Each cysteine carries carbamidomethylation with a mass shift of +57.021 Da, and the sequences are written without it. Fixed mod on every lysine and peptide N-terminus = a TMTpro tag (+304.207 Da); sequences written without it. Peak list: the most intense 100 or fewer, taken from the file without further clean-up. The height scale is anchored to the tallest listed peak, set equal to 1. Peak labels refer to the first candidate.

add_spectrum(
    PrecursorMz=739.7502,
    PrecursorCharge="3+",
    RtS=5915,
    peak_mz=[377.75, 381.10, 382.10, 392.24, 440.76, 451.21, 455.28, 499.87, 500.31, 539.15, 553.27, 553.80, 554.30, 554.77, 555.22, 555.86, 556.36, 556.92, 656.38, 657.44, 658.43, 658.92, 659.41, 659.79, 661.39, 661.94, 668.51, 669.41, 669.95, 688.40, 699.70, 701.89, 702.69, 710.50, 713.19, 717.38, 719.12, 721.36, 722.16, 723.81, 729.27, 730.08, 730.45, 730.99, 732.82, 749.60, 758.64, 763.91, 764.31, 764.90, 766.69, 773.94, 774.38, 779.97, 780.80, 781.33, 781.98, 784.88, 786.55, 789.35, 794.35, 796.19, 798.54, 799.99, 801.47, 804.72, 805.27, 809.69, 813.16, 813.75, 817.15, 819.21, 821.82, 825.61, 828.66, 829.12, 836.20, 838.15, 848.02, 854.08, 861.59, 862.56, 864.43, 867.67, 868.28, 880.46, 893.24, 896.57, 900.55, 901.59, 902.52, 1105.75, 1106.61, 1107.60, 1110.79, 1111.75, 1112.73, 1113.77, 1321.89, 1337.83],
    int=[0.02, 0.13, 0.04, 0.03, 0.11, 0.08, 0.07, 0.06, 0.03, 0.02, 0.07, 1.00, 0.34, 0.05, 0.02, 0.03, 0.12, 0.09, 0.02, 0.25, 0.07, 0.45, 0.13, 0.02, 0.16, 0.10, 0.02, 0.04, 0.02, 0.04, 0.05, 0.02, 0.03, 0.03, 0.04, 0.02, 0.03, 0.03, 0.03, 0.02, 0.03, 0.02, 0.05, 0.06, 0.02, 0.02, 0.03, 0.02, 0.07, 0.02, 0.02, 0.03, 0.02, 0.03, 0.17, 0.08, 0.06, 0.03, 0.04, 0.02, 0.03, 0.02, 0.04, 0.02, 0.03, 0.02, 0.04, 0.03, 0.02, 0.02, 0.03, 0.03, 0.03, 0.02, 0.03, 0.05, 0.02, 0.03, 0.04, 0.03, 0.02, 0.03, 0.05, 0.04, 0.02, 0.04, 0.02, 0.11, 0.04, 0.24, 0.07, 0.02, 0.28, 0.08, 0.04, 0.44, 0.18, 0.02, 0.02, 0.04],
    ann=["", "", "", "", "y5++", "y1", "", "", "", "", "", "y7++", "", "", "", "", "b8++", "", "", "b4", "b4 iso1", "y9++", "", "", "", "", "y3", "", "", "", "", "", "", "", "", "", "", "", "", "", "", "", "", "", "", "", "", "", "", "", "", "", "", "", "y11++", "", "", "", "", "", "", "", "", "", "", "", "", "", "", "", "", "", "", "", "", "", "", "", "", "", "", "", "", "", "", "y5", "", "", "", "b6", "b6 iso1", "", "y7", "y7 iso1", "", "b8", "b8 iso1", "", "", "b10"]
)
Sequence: GVPVPFPIPEPDGCK (very strong)
Modifications: only the fixed ones
Monoisotopic mass: 2216.2161 Da
Matched intensity: 51%
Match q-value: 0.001
Observed mass: 2216.229 Da
Cleavage: one end was not made by the enzyme

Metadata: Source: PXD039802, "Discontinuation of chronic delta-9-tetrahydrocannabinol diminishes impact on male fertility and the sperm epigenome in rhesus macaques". The sample material stems from Macaca mulatta. Seminal fluid proteins digested on S-Trap micro with trypsin, labelled with TMTpro 18-plex in two plexes with pooled references; 2D reversed-phase fractionation (20 fractions), 140-min LC, Orbitrap Fusion SPS-MS3. Proteolysis: trypsin. Note that the instrument was Orbitrap Fusion. Expect fragment mass errors of up to 0.5 m/z.